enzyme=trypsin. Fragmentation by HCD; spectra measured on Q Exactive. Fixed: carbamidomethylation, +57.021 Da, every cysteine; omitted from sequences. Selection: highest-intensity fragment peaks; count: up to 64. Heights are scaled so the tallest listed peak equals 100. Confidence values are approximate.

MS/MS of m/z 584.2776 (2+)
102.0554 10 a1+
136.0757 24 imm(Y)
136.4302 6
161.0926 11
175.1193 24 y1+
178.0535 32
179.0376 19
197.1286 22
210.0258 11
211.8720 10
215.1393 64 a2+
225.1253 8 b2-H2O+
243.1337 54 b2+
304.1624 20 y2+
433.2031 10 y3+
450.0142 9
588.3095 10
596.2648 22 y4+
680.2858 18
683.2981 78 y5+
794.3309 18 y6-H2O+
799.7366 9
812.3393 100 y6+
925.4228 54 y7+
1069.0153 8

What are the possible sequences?
ELIESYEER (99%)

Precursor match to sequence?
The calculated m/z is 584.2800, so the error is -4.2 ppm.

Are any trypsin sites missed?
No missed sites.

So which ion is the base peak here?
Identity of m/z 812.3393: y6+ - the last 6 residues (ESYEER), charge 1+.

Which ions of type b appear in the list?
b2.